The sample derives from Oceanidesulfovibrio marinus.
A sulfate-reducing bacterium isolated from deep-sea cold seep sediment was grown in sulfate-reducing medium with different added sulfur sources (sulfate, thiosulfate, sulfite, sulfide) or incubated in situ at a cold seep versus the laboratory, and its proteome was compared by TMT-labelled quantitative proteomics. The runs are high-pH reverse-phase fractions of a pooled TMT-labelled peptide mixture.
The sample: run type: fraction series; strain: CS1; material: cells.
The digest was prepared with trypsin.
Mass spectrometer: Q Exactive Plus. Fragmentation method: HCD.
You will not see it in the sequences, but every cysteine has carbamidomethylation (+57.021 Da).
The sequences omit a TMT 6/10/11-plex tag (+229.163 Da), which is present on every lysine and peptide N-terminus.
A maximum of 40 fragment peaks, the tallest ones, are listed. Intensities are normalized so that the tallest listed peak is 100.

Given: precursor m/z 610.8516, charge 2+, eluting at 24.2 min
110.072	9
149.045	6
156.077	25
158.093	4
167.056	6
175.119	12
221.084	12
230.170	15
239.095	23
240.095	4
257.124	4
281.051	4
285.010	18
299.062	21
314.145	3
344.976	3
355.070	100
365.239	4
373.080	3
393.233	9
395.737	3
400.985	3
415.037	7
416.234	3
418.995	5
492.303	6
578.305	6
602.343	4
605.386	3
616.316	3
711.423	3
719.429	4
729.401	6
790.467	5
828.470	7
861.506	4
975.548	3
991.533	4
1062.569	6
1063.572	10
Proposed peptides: {"YVLNAANAR": "confident"}
Modifications: only the fixed ones
Chemical formula: C51[13C]4H90N15[15N]O15
Calculated mass: 1219.6876 Da
Precursor error: +0.8 ppm
Intensity explained: 23%
Protein's organism: Oceanidesulfovibrio marinus
Neutral mass: 1219.689 Da
Peak annotations:
110.072	9 [unassigned]
149.045	6 [unassigned]
156.077	25 [unassigned]
158.093	4 [y1-NH3]
167.056	6 [unassigned]
175.119	12 [y1]
221.084	12 [unassigned]
230.170	15 [intact tag]
239.095	23 [unassigned]
240.095	4 [unassigned]
257.124	4 [unassigned]
281.051	4 [unassigned]
285.010	18 [unassigned]
299.062	21 [unassigned]
314.145	3 [unassigned]
344.976	3 [unassigned]
355.070	100 [unassigned]
365.239	4 [a1]
373.080	3 [unassigned]
393.233	9 [b1]
395.737	3 [unassigned]
400.985	3 [unassigned]
415.037	7 [unassigned]
416.234	3 [unassigned]
418.995	5 [unassigned]
492.303	6 [b2]
578.305	6 [unassigned]
602.343	4 [p-NH3++]
605.386	3 [b3]
616.316	3 [y6]
711.423	3 [unassigned]
719.429	4 [b4]
729.401	6 [y7]
790.467	5 [b5]
828.470	7 [y8]
861.506	4 [b6]
975.548	3 [b7]
991.533	4 [unassigned]
1062.569	6 [unassigned]
1063.572	10 [unassigned]